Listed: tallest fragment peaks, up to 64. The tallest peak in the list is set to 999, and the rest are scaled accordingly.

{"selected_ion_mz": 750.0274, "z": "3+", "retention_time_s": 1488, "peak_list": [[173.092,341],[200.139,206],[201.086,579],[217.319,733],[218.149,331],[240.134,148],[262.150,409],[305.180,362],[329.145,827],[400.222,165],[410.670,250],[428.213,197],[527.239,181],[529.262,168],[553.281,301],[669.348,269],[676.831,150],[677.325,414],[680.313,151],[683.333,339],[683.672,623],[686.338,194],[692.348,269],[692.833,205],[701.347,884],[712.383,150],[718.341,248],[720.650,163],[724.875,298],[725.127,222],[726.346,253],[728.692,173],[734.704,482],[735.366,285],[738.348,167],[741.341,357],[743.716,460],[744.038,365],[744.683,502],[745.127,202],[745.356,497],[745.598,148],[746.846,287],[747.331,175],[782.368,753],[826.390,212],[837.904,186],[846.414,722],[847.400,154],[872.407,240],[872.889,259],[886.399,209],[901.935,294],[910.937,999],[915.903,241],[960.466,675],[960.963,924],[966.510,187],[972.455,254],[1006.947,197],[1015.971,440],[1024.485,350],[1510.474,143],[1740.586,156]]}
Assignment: AEQVEKAEEENRSENSLSAK (prob. 99%)
PTMs: none; Elemental formula: C90H150N28O39; Calculated mass: 2247.0615 Da; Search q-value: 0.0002; Source protein: GRB10-interacting GYF protein 2 (Gigyf2, Q6Y7W8); Species: Mus musculus; Precursor neutral mass: 2247.060 Da
Fragment ions:
173.092	a2
200.139	y2-H2O
201.086	b2
218.149	y2
305.180	y3
329.145	b3
428.213	b4
553.281	y10²⁺
683.333	y18³⁺
683.672	y18³⁺ 13C
726.346	y19³⁺
738.348	y13-NH3²⁺
744.038	precursor-H2O³⁺
746.846	y13²⁺
782.368	y14²⁺
837.904	y15-NH3²⁺
846.414	y15²⁺
872.407	b15²⁺
901.935	y16-H2O²⁺
910.937	y16²⁺
915.903	b16²⁺
960.466	y17²⁺
960.963	y17²⁺ 13C
972.455	b17²⁺
1006.947	b18-H2O²⁺
1015.971	b18²⁺
1024.485	y18²⁺

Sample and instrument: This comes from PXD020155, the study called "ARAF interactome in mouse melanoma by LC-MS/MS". This one is from Mus musculus. Peptides were generated by digestion with trypsin. Precursors were fragmented using HCD; instrument: Q Exactive HF-X.